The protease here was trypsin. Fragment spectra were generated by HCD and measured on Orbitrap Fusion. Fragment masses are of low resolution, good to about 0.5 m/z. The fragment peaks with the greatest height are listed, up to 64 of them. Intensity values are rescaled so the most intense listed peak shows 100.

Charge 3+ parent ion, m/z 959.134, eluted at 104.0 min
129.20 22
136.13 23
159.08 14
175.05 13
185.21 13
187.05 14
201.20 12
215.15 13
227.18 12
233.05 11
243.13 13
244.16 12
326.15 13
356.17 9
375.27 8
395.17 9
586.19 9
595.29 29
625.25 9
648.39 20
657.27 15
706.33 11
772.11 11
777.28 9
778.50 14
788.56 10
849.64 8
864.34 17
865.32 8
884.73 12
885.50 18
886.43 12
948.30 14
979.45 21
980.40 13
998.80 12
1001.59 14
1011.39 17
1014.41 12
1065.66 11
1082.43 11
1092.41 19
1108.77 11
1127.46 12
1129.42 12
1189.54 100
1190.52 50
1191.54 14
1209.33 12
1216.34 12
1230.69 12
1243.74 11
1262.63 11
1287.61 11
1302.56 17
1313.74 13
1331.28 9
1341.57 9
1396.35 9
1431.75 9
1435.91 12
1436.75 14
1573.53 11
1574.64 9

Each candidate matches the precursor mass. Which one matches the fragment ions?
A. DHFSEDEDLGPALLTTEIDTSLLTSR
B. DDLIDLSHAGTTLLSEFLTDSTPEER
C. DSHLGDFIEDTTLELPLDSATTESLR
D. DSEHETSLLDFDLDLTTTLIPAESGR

The answer is C. Matched fragment ions of the b and y series: 5 for A, 5 for B, 20 for C and 2 for D.

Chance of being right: 99%
Labelled peaks:
| m/z | ion |
|---|---|
| 175.05 | y1 |
| 227.18 | b4^2 |
| 375.27 | y3 |
| 595.29 | y11^2 |
| 625.25 | b6 |
| 706.33 | y6 |
| 772.11 | b7 |
| 777.28 | y7 |
| 778.50 | b14-H2O^2 |
| 864.34 | y8 |
| 865.32 | y8 iso1 |
| 885.50 | b8 |
| 886.43 | b8 iso1 |
| 979.45 | y9 |
| 980.40 | y9 iso1 |
| 1014.41 | b9 |
| 1092.41 | y10 |
| 1129.42 | b10 |
| 1189.54 | y11 |
| 1190.52 | y11 iso1 |
| 1302.56 | y12 |
| 1431.75 | y13 |
| 1573.53 | b14 |
| 1574.64 | b14 iso1 |